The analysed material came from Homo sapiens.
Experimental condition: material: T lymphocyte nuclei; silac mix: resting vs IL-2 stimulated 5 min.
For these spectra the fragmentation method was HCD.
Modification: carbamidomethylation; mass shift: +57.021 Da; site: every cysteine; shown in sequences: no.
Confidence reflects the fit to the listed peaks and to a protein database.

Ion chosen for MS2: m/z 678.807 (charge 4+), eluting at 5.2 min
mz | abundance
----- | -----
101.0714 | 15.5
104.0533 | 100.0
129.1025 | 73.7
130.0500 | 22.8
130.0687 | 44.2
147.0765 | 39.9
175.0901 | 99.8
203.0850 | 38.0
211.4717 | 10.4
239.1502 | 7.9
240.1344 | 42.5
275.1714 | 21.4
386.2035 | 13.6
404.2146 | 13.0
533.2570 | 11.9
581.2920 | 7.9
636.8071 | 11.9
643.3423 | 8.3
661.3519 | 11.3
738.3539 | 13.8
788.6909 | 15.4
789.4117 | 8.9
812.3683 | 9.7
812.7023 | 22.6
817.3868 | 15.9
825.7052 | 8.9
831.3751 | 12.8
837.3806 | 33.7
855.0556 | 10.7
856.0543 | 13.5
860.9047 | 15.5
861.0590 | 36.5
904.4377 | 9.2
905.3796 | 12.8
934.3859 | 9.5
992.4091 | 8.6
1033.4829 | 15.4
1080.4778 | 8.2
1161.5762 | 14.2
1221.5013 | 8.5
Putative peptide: MASEREGSGSSGTGEQKEDQKEEKQ - high, 99%
PTMs: none
Elemental formula: C105H174N34O48S
Monoisotopic mass: 2711.1940 Da
Share of listed intensity explained: 68%
From protein: Stress-70 protein, mitochondrial (HSPA9, P38646)
Residues whose order the peaks leave open: S3-G9, G12-T13, G14-Q16
Peak annotations:
147.0765	y1
275.1714	y2
404.2146	y3
533.2570	y4
661.3519	y5
789.4117	y6
904.4377	y7
1033.4829	y8
1161.5762	y9
581.2920	y9^2
738.3539	y12^2
817.3868	y14^2
860.9047	y15^2
837.3806	y23^3
861.0590	y24^3
203.0850	b2
905.3796	b9
992.4091	b10
856.0543	b24^3
130.0500	y1-17
386.2035	y3-18
643.3423	y5-18
636.8071	y10-17^2
175.0901	a2
101.0714	immonium Q
104.0533	immonium M